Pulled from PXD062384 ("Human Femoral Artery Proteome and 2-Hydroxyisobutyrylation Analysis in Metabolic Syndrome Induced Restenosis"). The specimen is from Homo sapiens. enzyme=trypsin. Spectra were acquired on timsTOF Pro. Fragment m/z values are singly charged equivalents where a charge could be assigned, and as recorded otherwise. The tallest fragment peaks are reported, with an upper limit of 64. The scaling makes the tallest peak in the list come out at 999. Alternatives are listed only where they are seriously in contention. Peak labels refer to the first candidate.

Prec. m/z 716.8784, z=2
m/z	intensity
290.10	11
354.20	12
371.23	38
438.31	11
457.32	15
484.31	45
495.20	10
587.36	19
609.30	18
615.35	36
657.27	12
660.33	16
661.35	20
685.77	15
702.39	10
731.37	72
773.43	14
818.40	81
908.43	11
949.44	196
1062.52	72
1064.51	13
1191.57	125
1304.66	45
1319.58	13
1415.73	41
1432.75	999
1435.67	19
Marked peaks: 660.33 [y(5)], 731.37 [y(6) +A], 818.40 [y(7) +S], 949.44 [y(8) +M], 1062.52 [y(9) +I], 1191.57 [y(10) +E], 1304.66 [y(11) +L], 371.23 [b(3) +KLE], 484.31 [b(4) +I], 615.35 [b(5) +M], 702.39 [b(6) +S], 773.43 [b(7) +A], 354.20 [b(3)-NH3], 587.36 [a(5)], 1432.75 [precursor]
Peptide candidates:
#1 KLEIMSAQEIDR, probability 0.99
Mods: none
Molecular formula: C60H105N17O21S
Theoretical neutral mass: 1431.7392 Da
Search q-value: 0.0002
Protein match: Hemicentin-1 (HMCN1, Q96RW7)
Location: 1696-1707
Protein's organism: Homo sapiens
Stretches of unproven order: Q8-R12